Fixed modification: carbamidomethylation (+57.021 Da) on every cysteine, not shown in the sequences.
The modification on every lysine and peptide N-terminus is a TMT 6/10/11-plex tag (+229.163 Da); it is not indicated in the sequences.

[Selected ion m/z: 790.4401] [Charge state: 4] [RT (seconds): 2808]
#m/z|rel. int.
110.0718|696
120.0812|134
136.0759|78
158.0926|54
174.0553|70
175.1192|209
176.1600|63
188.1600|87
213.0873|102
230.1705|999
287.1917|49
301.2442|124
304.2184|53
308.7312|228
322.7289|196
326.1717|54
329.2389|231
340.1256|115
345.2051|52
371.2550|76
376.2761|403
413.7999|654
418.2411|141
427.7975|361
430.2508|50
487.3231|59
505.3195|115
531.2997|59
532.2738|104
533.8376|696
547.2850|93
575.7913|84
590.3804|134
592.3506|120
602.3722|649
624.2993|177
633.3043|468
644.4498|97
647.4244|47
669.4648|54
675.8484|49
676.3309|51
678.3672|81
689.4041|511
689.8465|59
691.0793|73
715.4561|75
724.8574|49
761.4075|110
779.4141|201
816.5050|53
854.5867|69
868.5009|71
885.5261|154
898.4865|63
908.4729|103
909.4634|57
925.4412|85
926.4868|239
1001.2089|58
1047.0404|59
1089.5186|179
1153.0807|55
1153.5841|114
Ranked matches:
  GKPIPDIIW[Dioxidation]SKDGNELEETAAR, strong, 85%
PTMs: dioxidation on W9
Chemical formula: C131[13C]12H231N32[15N]3O44
Error: +2.7 ppm
Intensity explained: 36%
From protein: Titin (Ttn, A2ASS6)
Protein positions: 26522-26543
Neutral mass: 3157.731 Da
Order not fixed by the main ion series: P5-D6, I8-D12, G13-L16, T19-A21
Assigned peaks:
175.1192,y1
418.2411,y4
547.2850,y5
676.3309,y6
1089.5186,y10
1047.0404,y16^2
1153.0807,y18^2
287.1917,b1
644.4498,b2
322.7289,b2^2
371.2550,b3^2
854.5867,b4
427.7975,b4^2
533.8376,b6^2
590.3804,b7^2
158.0926,y1-NH3
925.4412,y14-NH3^2
326.1717,int IPD
532.2738,int IIW[Dioxidation]S
230.1705,tag ion
1153.5841,y18^2 13C

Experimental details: The sample material stems from Mus musculus. The sample: strain: C57BL/6 background; material: tibialis anterior muscle; health: mixed: healthy and Duchenne muscular dystrophy models; time: 80 weeks of age; multiplexed genotypes: wild type, mdx, mdx52 (3 mice each); fraction: IEF fraction 58. Proteolysis: trypsin. Acquisition: HCD on Q Exactive.